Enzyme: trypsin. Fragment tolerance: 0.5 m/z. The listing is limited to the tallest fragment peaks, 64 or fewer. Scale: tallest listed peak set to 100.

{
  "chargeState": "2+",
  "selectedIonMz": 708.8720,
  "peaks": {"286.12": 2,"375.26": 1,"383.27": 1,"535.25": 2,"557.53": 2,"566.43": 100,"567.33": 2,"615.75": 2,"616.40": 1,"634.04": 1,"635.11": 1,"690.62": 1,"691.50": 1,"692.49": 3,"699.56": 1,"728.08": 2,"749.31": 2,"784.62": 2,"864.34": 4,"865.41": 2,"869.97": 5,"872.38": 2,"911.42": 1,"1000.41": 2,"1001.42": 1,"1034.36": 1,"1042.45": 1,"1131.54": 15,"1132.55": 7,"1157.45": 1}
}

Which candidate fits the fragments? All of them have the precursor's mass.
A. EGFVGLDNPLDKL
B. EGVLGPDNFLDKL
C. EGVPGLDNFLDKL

Option: C; peptide: EGVPGLDNFLDKL. Matched fragment ions of the b and y series: 5 for A, 10 for B and 12 for C.

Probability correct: 0.99
Peak labels: 749.31 (y6) | 864.34 (y7) | 1131.54 (y10) | 566.43 (y10 2+) | 286.12 (b3) | 1042.45 (b10) | 1157.45 (b11) | 535.25 (b6-H2O) | 865.41 (y7 isotope) | 1132.55 (y10 isotope)